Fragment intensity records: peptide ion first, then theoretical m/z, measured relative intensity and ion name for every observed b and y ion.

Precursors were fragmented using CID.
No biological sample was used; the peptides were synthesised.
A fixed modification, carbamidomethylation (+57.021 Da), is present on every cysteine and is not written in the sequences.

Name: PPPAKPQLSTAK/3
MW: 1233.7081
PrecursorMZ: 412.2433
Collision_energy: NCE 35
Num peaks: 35
147.113 3 y1
160.102 1 y3^2
195.113 7 b2
203.618 1 y4^2
218.150 1 y2
246.152 1 b5^2
260.160 1 y5^2
292.166 1 b3
294.679 1 b6^2
319.198 1 y3
324.190 1 y6^2
358.708 1 b7^2
363.203 2 b4
372.716 11 y7^2
406.230 2 y4
415.250 1 b8^2
436.764 5 y8^2
458.766 1 b9^2
472.282 4 y9^2
491.298 5 b5
509.290 2 b10^2
519.314 3 y5
520.809 100 y10^2
544.809 4 b11^2
569.335 75 y11^2
588.350 1 b6
647.372 1 y6
716.409 1 b7
744.425 11 y7
829.493 1 b8
872.520 1 y8
916.525 1 b9
943.557 1 y9
1017.573 1 b10
1040.610 1 y10

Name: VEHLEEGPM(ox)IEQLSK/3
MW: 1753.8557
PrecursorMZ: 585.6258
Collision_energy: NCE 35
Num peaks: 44
174.118 1 y3^2
229.118 1 b2
234.145 17 y2
238.147 1 y4^2
240.134 1 b4^2
302.669 1 y5^2
304.656 1 b5^2
347.229 11 y3
359.211 10 y6^2
366.177 4 b3
369.177 1 b6^2
397.688 3 b7^2
432.728 2 y7^2
446.214 20 b8^2
475.287 19 y4
479.261 13 b4
481.255 100 y8^2
509.766 74 y9^2
519.732 55 b9^2
574.287 29 y10^2
576.274 43 b10^2
604.330 66 y5
608.304 16 b5
638.808 9 y11^2
640.795 24 b11^2
695.350 9 y12^2
704.824 22 b12^2
717.414 76 y6
737.346 31 b6
761.366 53 b13^2
763.880 10 y13^2
794.368 45 b7
804.882 33 b14^2
828.401 2 y14^2
864.450 15 y7
891.421 1 b8
961.502 3 y8
1018.524 1 y9
1038.456 10 b9
1147.566 1 y10
1151.540 1 b10
1276.609 1 y11
1280.583 1 b11
1408.641 1 b12

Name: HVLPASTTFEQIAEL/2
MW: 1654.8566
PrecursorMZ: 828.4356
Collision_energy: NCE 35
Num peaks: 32
237.135 1 b2
261.145 2 y2
332.182 9 y3
350.219 5 b3
404.222 1 b8^2
445.266 3 y4
447.271 1 b4
477.756 1 b9^2
518.309 2 b5
542.277 2 b10^2
573.324 4 y5
605.341 2 b6
606.306 4 b11^2
662.848 14 b12^2
698.367 19 b13^2
702.367 4 y6
706.388 37 b7
762.888 100 b14^2
807.436 5 b8
849.435 2 y7
950.483 2 y8
954.504 9 b9
1051.531 1 y9
1083.547 8 b10
1138.563 2 y10
1209.600 1 y11
1211.605 11 b11
1306.652 9 y12
1324.690 15 b12
1395.727 13 b13
1419.737 1 y13
1524.769 1 b14

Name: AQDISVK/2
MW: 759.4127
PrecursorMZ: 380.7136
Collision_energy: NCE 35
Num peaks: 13
147.113 5 y1
200.103 29 b2
246.181 9 y2
281.166 1 y5^2
315.130 8 b3
333.213 8 y3
345.195 14 y6^2
428.214 3 b4
446.297 10 y4
515.246 3 b5
561.324 100 y5
614.314 2 b6
689.383 3 y6

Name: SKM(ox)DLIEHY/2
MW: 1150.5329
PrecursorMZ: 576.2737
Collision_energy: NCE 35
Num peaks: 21
182.081 2 y1
216.134 28 b2
281.137 3 y4^2
296.144 1 b5^2
319.140 34 y2
363.170 5 b3
395.193 2 y6^2
448.183 26 y3
468.710 2 y7^2
478.197 18 b4
485.737 100 b8^2
532.758 12 y8^2
561.267 29 y4
591.281 11 b5
674.351 24 y5
704.365 29 b6
789.378 34 y6
833.407 25 b7
936.413 74 y7
970.466 7 b8
1064.508 1 y8

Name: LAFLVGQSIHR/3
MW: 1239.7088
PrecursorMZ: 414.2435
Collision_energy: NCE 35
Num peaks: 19
156.593 1 y2^2
185.128 46 b2
256.651 1 y4^2
425.262 2 y3
445.281 7 b4
455.267 29 y8^2
512.294 5 y4
528.801 100 y9^2
533.806 1 b10^2
544.349 8 b5
564.320 59 y10^2
601.371 1 b6
640.353 1 y5
697.374 6 y6
729.429 1 b7
796.442 4 y7
816.461 1 b8
909.526 1 y8
929.545 1 b9

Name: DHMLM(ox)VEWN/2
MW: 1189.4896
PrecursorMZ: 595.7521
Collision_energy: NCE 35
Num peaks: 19
249.112 1 b4^2
253.093 2 b2
319.140 35 y2
322.630 1 b5^2
372.164 1 b6^2
384.134 2 b3
436.686 4 b7^2
448.183 19 y3
497.218 8 b4
529.725 50 b8^2
547.251 18 y4
644.253 28 b5
694.286 6 y5
743.321 72 b6
807.371 1 y6
872.364 100 b7
938.411 1 y7
1058.443 61 b8
1075.470 1 y8

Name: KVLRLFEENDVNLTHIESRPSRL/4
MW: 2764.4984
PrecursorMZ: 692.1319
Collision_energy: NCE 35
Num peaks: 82
210.134 1 y5^3
228.171 1 b2
236.648 1 y4^2
239.145 1 y6^3
249.182 1 b4^2
253.174 1 b6^3
282.159 1 y7^3
288.203 1 y2
296.188 1 b7^3
305.724 1 b5^2
314.698 1 y5^2
319.854 1 y8^3
339.203 1 b8^3
341.255 2 b3
358.214 15 y6^2
365.540 2 y9^3
375.235 1 y3
377.217 1 b9^3
379.258 1 b6^2
399.223 3 y10^3
436.918 2 y11^3
443.779 3 b7^2
448.582 1 b11^3
472.288 4 y4
474.932 6 y12^3
479.277 4 y8^2
486.596 2 b12^3
497.356 3 b4
508.300 15 b8^2
524.291 1 b13^3
546.297 3 y14^3
547.807 14 y9^2
557.974 2 b14^3
565.322 7 b9^2
584.311 7 y15^3
598.331 42 y10^2
603.660 2 b15^3
610.440 4 b5
622.835 35 b10^2
627.326 10 y16^3
628.389 5 y5
641.355 4 b16^3
654.873 45 y11^2
670.340 6 y17^3
672.370 25 b11^2
711.894 100 y12^2
715.421 4 y6
719.363 1 y18^3
729.391 6 b12^2
757.508 4 b6
761.428 39 y13^2
765.413 3 b19^3
785.933 4 b13^2
797.764 1 b20^3
818.942 22 y14^2
836.457 5 b14^2
844.464 2 y7
846.786 56 y21^3
875.963 18 y15^2
879.808 67 y22^3
886.551 5 b7
940.485 11 y16^2
957.548 1 y8
961.528 2 b16^2
1005.006 4 y17^2
1015.594 3 b8
1026.050 15 b17^2
1069.566 1 b18^2
1078.540 1 y18^2
1094.607 1 y9
1129.636 1 b9
1135.082 1 y19^2
1147.616 1 b19^2
1195.654 1 y10
1244.663 2 b10
1308.738 1 y11
1343.732 1 b11
1422.781 1 y12
1457.775 1 b12
1521.850 1 y13
1570.859 1 b13
1671.906 1 b14

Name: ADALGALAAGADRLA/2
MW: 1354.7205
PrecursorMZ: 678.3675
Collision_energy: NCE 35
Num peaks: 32
203.139 2 y2
258.108 1 b3
337.185 1 y7^2
359.240 4 y3
371.193 2 b4
428.214 2 b5
429.246 1 y9^2
474.267 8 y4
493.275 1 y11^2
499.251 3 b6
545.304 7 y5
549.817 1 y12^2
577.302 100 b13^2
585.336 2 y13^2
602.326 31 y6
612.335 14 b7
633.844 66 b14^2
642.849 1 y14^2
673.363 4 y7
683.372 2 b8
744.400 18 y8
754.409 23 b9
811.431 6 b10
857.484 7 y9
882.468 6 b11
928.521 2 y10
985.543 7 y11
997.495 4 b12
1098.627 1 y12
1153.596 28 b13
1169.664 1 y13
1266.680 1 b14

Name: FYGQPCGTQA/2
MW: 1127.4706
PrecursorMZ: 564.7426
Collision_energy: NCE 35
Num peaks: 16
218.114 1 y2
311.139 6 b2
319.161 1 y3
368.160 2 b3
376.183 4 y4
496.219 88 b4
536.213 9 y5
593.272 2 b5
633.266 100 y6
753.302 10 b6
761.325 2 y7
810.324 3 b7
818.346 1 y8
911.372 5 b8
981.409 1 y9
1039.430 1 b9

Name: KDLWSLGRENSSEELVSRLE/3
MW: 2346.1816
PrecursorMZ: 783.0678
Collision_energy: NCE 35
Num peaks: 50
244.129 2 b2
261.145 3 y2
272.150 1 b4^2
302.177 1 y5^2
357.213 7 b3
372.208 1 b6^2
417.246 4 y3
423.240 1 y7^2
478.769 2 b8^2
504.278 16 y4
531.277 1 y9^2
543.291 7 b9^2
543.293 7 b4
600.312 6 b10^2
603.346 24 y5
630.325 8 b5
643.828 10 b11^2
687.344 7 b12^2
696.336 17 y12^2
716.430 18 y6
743.409 9 b6
751.865 13 b13^2
774.387 25 y13^2
800.430 4 b7
802.897 24 y14^2
816.387 14 b14^2
845.473 18 y7
859.439 24 y15^2
872.929 23 b15^2
902.955 35 y16^2
922.463 16 b16^2
956.531 5 b8
965.979 5 b17^2
974.515 8 y8
995.995 59 y17^2
1044.029 9 b18^2
1052.537 60 y18^2
1061.547 7 y9
1085.574 1 b9
1100.572 13 b19^2
1110.051 100 y19^2
1148.579 2 y10
1199.617 1 b10
1262.622 2 y11
1286.649 2 b11
1373.681 1 b12
1391.665 1 y12
1502.723 1 b13
1744.850 1 b15
1930.950 1 b17

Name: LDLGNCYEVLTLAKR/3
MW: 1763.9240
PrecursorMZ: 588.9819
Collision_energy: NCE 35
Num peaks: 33
175.119 1 y1
229.118 6 b2
244.171 1 y4^2
294.695 1 y5^2
303.214 1 y2
342.202 3 b3
351.237 1 y6^2
374.251 1 y3
399.224 1 b4
400.771 1 y7^2
465.293 1 y8^2
487.335 1 y4
513.267 61 b5
546.824 4 y9^2
588.383 1 y5
626.840 6 y10^2
673.297 1 b6
683.861 23 y11^2
701.467 1 y6
712.372 77 y12^2
768.914 100 y13^2
800.535 1 y7
826.427 31 y14^2
836.361 1 b7
929.578 1 y8
965.403 1 b8
1064.472 1 b9
1092.641 1 y9
1177.556 1 b10
1252.672 1 y10
1278.604 1 b11
1366.715 1 y11
1462.725 1 b13

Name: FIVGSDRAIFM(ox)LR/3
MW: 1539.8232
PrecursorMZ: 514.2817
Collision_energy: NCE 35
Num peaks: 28
175.119 1 y1
218.123 1 y3^2
261.160 11 b2
288.203 1 y2
291.657 1 y4^2
348.199 1 y5^2
360.228 2 b3
388.208 1 b7^2
417.250 1 b4
423.727 1 b8^2
435.238 1 y3
461.768 1 y7^2
480.269 1 b9^2
504.282 1 b5
553.803 1 b10^2
562.798 2 y9^2
582.307 2 y4
591.308 11 y10^2
619.309 1 b6
627.321 1 b11^2
640.843 100 y11^2
695.391 1 y5
697.385 2 y12^2
766.428 1 y6
775.410 1 b7
846.447 1 b8
959.531 1 b9
1106.599 1 b10